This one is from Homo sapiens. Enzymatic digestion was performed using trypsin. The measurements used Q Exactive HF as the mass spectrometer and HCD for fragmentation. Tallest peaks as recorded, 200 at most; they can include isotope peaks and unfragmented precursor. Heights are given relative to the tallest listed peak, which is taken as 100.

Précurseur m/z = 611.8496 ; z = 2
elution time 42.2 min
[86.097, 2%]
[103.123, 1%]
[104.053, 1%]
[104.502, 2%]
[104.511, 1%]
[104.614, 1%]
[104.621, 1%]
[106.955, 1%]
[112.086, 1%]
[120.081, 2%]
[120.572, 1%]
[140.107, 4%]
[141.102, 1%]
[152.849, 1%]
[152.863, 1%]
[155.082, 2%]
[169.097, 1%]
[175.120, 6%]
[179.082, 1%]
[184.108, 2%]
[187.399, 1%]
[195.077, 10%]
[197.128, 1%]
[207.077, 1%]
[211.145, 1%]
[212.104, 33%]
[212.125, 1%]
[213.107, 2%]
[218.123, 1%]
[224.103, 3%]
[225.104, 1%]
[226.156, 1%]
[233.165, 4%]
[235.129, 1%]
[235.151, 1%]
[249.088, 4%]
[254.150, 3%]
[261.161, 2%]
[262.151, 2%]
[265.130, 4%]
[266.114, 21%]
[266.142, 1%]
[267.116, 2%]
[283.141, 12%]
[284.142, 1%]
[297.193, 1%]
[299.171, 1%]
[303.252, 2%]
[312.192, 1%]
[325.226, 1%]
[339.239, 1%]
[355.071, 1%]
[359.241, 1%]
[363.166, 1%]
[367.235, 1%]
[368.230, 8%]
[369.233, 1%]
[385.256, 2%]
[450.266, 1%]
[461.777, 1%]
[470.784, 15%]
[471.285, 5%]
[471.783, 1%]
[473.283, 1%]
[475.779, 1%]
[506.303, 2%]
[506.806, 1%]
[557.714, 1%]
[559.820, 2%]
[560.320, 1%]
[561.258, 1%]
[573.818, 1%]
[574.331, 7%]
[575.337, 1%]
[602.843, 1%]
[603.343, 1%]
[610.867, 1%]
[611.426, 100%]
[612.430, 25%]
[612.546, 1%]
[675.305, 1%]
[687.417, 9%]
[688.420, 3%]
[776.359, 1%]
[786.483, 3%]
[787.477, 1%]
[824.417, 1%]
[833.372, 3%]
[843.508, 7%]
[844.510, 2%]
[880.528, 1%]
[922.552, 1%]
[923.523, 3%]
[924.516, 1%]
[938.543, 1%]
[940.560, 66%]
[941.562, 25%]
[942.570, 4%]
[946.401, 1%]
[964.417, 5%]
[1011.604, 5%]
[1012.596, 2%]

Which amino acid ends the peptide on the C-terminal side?
R = arginine.

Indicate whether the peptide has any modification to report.
Yes, it bears propionylation on K10.

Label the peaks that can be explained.
86.097 (L/I immonium); 112.086 (R-NH3 immonium); 141.102 (internal PA-CO); 155.082 (internal PG); 169.097 (internal PA); 175.120 (y1); 184.108 (a2); 195.077 (b2-NH3); 212.104 (b2); 213.107 (b2 13C); 254.150 (internal PGV); 265.130 (b3-H2O); 266.114 (b3-NH3); 267.116 (b3-NH3 13C); 283.141 (b3); 284.142 (b3 13C); 299.171 (internal NK[+56.0262]); 359.241 (y2); 363.166 (b4-NH3); 367.235 (internal PGVL); 461.777 (y8-H2O^2); 470.784 (y8^2); 471.285 (y8^2 13C); 471.783 (y8^2 13C2); 473.283 (y3); 506.303 (y9^2); 506.806 (y9^2 13C); 574.331 (y4); 575.337 (y4 13C); 602.843 (parent-H2O^2); 603.343 (parent-H2O^2 13C); 687.417 (y5); 688.420 (y5 13C); 786.483 (y6); 843.508 (y7); 844.510 (y7 13C); 922.552 (y8-H2O); 940.560 (y8); 941.562 (y8 13C); 942.570 (y8 13C2); 1011.604 (y9)

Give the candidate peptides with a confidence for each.
NPAPGVLTNK[+56.0262]R, 90%

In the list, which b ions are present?
b2 and b3.

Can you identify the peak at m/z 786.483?
The ion y6 accounts for m/z 786.483: the last 6 residues (VLTNKR), charge 1+.

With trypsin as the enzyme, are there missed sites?
Missed sites: 0.

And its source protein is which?
Zinc finger C2HC domain-containing protein 1A (ZC2HC1A, Q96GY0), residues 251 to 261.